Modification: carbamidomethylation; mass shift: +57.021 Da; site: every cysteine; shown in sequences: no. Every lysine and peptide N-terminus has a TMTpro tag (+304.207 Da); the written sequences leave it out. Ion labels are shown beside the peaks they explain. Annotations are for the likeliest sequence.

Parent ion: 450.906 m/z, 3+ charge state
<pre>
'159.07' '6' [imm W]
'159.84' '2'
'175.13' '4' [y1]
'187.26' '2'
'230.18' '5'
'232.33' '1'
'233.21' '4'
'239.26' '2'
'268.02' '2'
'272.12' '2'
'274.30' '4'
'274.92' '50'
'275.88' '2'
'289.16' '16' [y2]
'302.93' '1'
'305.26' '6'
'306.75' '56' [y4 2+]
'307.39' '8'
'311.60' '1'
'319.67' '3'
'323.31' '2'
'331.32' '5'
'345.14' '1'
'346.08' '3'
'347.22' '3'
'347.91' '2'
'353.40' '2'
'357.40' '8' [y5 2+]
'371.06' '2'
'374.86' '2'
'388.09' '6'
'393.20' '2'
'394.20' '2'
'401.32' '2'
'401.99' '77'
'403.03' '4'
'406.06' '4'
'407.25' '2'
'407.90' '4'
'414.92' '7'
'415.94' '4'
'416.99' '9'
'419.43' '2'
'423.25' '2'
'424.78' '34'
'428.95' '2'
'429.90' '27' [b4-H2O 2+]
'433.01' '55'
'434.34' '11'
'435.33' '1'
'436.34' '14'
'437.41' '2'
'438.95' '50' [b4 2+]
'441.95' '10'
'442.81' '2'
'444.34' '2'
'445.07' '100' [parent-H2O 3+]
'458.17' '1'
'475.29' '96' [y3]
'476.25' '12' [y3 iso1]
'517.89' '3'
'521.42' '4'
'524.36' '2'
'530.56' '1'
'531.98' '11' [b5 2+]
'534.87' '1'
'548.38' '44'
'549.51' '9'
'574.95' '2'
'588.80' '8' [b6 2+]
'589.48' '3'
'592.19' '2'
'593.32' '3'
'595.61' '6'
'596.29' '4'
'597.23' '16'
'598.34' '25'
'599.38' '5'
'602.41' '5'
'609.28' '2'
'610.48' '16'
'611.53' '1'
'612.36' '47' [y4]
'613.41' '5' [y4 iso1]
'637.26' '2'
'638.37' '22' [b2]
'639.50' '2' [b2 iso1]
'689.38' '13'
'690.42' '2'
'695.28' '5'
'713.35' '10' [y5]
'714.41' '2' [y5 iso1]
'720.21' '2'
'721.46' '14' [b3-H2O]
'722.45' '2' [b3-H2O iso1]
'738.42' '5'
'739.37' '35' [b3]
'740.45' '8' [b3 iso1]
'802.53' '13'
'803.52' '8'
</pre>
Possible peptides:
- FWTHWNR [confident, 99%]
Modifications: only the fixed ones
Molecular formula: C59[13C]7H88N16[15N]2O13
Intensity explained: 48%
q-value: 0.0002
From protein: Splicing factor 3A subunit 2 (SF3A2, Q15428)
Location: 195-201
Species: Homo sapiens

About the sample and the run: In terms of species, the sample is from Homo sapiens. The sample: material: cultured cells; health: pancreatic ductal adenocarcinoma (KRAS mutant); extract: total peptides (global proteome); multiplexed conditions: SCH772984 1 uM vs vehicle (DMSO), 1 h and 24 h; fraction: 8. Peptides were produced with trypsin as the protease. Spectra were acquired by CID fragmentation; the instrument was Orbitrap Fusion Lumos. The fragment scans are low resolution (about ±0.5 m/z).